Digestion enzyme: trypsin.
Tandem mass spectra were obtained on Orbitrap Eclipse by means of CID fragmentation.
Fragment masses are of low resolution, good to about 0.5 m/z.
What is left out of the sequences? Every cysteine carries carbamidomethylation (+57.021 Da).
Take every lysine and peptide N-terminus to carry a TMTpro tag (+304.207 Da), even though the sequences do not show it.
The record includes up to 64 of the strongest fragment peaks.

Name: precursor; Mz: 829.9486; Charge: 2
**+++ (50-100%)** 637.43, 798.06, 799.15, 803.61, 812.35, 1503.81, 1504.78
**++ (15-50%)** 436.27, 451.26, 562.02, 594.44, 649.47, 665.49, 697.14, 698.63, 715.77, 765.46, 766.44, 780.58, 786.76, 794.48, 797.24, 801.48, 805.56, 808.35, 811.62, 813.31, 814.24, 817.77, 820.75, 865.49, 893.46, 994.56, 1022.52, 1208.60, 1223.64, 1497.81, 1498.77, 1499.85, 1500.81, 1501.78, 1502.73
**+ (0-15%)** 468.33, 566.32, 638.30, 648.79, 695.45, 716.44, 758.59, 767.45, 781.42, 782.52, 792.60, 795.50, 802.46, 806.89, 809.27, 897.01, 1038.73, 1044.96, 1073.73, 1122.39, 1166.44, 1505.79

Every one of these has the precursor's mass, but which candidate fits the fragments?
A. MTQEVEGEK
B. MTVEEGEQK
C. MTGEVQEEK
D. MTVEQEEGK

Answer: A
Matched b and y ion counts: 14 for A, 7 for B, 8 for C and 11 for D.

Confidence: very strong
Peak identities: 637.43 (y3); 451.26 (y1); 1022.52 (b6); 766.44 (y4); 794.48 (b4); 1223.64 (y8); 820.75 (p-H2O^2); 893.46 (b5); 1208.60 (b8); 865.49 (y5); 436.27 (b1); 994.56 (y6); 665.49 (b3); 562.02 (y7^2); 767.45 (y4 iso1); 795.50 (b4 iso1); 638.30 (y3 iso1)